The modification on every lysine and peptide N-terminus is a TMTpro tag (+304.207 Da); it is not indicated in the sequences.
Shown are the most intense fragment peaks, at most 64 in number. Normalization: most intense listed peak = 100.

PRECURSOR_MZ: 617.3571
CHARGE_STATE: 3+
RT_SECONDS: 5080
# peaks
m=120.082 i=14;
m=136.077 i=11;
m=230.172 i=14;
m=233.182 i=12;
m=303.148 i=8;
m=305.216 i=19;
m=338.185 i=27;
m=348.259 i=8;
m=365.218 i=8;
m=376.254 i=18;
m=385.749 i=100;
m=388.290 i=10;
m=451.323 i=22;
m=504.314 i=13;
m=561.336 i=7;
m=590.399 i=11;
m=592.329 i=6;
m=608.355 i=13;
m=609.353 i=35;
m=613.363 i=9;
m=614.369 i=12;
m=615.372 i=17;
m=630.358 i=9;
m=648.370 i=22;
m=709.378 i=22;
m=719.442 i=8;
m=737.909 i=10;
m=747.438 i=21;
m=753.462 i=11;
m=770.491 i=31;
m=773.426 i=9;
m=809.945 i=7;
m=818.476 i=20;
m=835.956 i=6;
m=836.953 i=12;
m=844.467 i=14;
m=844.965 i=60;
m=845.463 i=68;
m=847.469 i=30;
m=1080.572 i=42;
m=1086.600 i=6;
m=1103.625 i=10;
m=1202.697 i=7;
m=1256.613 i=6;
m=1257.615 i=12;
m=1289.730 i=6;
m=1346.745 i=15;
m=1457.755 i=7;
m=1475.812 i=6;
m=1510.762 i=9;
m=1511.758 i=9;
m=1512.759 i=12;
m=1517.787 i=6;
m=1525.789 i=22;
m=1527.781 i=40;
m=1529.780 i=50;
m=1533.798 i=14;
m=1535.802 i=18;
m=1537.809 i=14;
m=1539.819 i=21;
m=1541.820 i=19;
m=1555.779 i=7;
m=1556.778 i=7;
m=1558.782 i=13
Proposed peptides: {"AQGSVAFDYRK": "99%"}
Chemical formula: C71[13C]14H134N18[15N]4O23
Calculated monoisotopic mass: 1849.0343 Da
Intensity explained: 39%
Bonds covered: 8 of 10
Species: Mus musculus
Neutral mass: 1849.049 Da
Assignments: imm F at 120.08, imm Y at 136.08, cleaved tag at 305.22, a1 at 348.26, b1 at 376.25, y3²⁺ at 385.75, y1 at 451.32, b2 at 504.31, b3 at 561.34, y2-NH3 at 590.40, b4-H2O at 630.36, b4 at 648.37, a5 at 719.44, y10²⁺ at 737.91, b5 at 747.44, y3-NH3 at 753.46, y3 at 770.49, b6 at 818.48, b8 at 1080.57, y6-NH3 at 1086.60, y6 at 1103.63, y7 at 1202.70, y8 at 1289.73, y9 at 1346.75

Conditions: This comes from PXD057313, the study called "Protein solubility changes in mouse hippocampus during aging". Sample: Mus musculus. The digesting enzyme was trypsin. Acquired on Orbitrap Exploris 480 with HCD.